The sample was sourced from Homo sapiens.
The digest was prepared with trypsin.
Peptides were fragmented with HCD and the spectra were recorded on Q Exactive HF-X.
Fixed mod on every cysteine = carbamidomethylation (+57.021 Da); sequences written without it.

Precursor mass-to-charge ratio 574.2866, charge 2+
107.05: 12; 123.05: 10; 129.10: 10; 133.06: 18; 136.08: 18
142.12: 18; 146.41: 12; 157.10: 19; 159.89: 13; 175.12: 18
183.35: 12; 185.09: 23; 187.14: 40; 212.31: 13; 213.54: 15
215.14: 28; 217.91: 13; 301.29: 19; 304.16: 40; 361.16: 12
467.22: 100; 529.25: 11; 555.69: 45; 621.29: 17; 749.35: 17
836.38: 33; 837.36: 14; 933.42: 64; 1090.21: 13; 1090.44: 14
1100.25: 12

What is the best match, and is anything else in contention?
ITPSQTTDER
Confidence: secure

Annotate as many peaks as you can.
{"int(PS-28)": 157.10, "y1": 175.12, "int(PS)": 185.09, "a2": 187.14, "b2": 215.14, "y2": 304.16, "y8^2+": 467.22, "y5": 621.29, "y6": 749.35, "y7": 836.38, "y8": 933.42}

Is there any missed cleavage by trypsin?
None present.

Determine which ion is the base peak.
m/z 467.22 is assigned as y8^2+, that is, the last 8 residues (PSQTTDER), charge 2+.

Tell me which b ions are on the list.
b2.